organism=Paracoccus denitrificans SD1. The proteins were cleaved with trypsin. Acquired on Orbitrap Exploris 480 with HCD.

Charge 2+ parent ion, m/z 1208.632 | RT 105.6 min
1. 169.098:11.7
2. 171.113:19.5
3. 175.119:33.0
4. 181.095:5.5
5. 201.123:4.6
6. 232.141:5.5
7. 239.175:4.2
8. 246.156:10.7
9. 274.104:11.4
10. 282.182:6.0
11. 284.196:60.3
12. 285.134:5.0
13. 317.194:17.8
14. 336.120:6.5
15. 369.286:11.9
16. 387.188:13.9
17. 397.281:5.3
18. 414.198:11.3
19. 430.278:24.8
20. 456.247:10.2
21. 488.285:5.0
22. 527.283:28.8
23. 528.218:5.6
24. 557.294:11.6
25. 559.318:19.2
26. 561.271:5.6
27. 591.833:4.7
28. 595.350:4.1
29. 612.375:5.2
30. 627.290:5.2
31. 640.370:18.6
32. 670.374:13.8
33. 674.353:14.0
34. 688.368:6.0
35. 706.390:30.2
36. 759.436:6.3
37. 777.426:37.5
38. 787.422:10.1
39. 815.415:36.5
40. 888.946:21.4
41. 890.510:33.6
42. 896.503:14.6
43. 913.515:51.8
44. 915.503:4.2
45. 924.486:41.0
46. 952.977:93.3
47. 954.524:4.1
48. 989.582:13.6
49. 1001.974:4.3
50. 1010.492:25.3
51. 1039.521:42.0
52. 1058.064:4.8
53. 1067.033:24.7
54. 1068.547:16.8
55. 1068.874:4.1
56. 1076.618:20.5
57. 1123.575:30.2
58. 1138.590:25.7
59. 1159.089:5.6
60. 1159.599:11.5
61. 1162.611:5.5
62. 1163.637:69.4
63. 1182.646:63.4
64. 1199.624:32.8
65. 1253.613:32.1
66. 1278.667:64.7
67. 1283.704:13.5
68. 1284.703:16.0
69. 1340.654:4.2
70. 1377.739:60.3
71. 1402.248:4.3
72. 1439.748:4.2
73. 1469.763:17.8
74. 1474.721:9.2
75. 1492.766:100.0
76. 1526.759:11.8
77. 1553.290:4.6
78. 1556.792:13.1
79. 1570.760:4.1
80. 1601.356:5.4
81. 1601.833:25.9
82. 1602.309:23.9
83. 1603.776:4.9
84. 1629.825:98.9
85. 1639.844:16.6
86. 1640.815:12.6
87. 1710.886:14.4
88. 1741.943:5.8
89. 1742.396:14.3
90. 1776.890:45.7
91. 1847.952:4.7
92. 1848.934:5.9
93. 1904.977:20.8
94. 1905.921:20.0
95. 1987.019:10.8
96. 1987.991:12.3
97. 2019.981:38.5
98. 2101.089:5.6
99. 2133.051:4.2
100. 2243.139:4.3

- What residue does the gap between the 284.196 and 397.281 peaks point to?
  The gap comes to 113.085. The residue that fits is leucine or isoleucine (L/I), residue mass 113.084.

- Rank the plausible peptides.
  VALIDGAFHDVDSSVLAFEIAAR
Chance of being right: 99%
Other possibilities: none found

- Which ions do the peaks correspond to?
  171.113 is b2, 175.119 is y1, 246.156 is y2, 284.196 is b3, 285.134 is internal FH, 317.194 is y3, 369.286 is a4, 397.281 is b4, 430.278 is y4, 559.318 is y5, 612.375 is a7, 640.370 is b7, 688.368 is y6-H2O, 706.390 is y6, 777.426 is y7, 815.415 is y15++, 888.946 is y16++, 890.510 is y8, 896.503 is a9, 924.486 is b9, 952.977 is y18++, 989.582 is y9, 1001.974 is y19-NH3++, 1010.492 is y19++, 1039.521 is b10, 1067.033 is y20++, 1076.618 is y10, 1123.575 is y21++, 1138.590 is b11, 1159.089 is y22++, 1159.599 is y22++ iso1, 1163.637 is y11, 1199.624 is prec-H2O++, 1253.613 is b12, 1278.667 is y12, 1340.654 is b13, 1377.739 is y13, 1492.766 is y14, 1526.759 is b15, 1629.825 is y15, 1639.844 is b16, 1710.886 is b17, 1776.890 is y16, 1847.952 is y17, 1904.977 is y18, 2019.981 is y19, 2133.051 is y20

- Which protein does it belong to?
  Elongation factor G (fusA, A1B023), residues 580 to 602.